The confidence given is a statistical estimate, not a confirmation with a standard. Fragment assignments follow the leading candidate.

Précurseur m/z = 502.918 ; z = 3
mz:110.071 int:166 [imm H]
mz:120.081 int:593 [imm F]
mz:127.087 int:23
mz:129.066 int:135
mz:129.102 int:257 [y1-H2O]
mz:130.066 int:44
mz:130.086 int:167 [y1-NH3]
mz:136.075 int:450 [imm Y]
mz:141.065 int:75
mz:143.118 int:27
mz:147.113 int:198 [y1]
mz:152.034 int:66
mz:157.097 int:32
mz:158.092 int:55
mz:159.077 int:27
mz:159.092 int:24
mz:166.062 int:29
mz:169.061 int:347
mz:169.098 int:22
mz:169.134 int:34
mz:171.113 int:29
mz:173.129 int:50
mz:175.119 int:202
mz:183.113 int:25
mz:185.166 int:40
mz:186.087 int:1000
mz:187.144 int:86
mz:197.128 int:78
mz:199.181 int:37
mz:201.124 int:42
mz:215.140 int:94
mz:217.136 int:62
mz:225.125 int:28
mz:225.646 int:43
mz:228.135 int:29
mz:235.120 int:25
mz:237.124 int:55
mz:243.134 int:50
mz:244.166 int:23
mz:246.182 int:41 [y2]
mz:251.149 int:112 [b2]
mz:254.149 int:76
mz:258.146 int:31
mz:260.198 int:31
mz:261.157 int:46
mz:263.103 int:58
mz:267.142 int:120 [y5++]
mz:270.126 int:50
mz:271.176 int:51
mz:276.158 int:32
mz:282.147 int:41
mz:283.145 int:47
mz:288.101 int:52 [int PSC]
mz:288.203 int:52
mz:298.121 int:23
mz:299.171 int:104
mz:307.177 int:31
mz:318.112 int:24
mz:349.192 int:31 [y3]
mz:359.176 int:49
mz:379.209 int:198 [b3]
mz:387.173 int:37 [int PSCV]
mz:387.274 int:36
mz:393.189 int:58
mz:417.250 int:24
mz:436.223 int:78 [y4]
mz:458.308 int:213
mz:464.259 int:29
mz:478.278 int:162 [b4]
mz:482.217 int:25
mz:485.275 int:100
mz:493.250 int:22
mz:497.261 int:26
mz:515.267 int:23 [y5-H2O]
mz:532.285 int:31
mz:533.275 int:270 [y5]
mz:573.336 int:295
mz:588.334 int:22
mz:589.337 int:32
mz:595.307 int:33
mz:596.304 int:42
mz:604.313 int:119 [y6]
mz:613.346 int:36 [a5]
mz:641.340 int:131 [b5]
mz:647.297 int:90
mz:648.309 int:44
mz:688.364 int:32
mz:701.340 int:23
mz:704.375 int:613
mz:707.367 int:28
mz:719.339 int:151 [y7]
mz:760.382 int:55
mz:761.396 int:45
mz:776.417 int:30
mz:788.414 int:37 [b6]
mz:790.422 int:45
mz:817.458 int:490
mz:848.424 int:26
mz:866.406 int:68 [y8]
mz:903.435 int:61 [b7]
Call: LHQVYFDAPSCVK (0.99)
Formula: C69H103N17O19S | Theoretical neutral mass: 1505.7337 Da | Bond coverage: 11 of 12 | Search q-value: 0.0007 | Protein: Synaptophysin (Syp, Q62277) | Residues: 77-89 | Protein's organism: Mus musculus | Neutral mass: 1505.732 Da

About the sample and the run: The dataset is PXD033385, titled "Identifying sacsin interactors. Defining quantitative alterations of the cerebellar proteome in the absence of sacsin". Species in the dataset: Homo sapiens and Mus musculus. The sample: strain: C57BL/6; material: cerebellum; genotype: Sacs knockout; extract: whole tissue lysate (8 M urea); method: Orbitrap Exploris 480. Protease for the digest: trypsin. How were the ions fragmented? By HCD.